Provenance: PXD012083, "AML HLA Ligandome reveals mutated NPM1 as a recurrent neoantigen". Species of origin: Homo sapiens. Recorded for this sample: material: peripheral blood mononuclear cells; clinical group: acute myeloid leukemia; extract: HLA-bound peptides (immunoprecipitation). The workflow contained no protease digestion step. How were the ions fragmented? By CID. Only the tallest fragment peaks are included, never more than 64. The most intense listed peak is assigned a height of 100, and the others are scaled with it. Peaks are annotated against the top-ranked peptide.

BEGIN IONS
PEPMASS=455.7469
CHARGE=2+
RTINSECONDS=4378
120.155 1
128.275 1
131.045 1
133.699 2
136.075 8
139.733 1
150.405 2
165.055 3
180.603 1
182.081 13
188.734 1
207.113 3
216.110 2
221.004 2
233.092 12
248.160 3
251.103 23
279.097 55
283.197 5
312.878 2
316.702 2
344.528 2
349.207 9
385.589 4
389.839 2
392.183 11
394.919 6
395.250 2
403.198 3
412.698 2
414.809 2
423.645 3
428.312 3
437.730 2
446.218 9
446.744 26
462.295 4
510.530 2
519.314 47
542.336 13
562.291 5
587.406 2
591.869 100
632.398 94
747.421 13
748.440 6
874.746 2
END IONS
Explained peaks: 248.160 -> y2 +TK; 349.207 -> y3 +T; 462.295 -> y4 +L; 519.314 -> y5 +G; 632.398 -> y6 +L; 316.702 -> y6(2+); 747.421 -> y7 +D; 279.097 -> b2 +YD; 392.183 -> b3 +L; 562.291 -> b5 +GL; 251.103 -> a2; 446.744 -> parent-18(2+); 136.075 -> imm Y
Peptide: YDLGLTTK
Match confidence: 0.99
Also possible: none
Modified residues: none
Chemical formula: C41H67N9O14
Calculated monoisotopic mass: 909.4807 Da
Matched intensity: 58%
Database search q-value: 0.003
Protein match: Myeloid cell nuclear differentiation antigen (MNDA, P41218)
Position in protein: 31-38
Organism: Homo sapiens
Order not fixed by the main ion series: T7-K8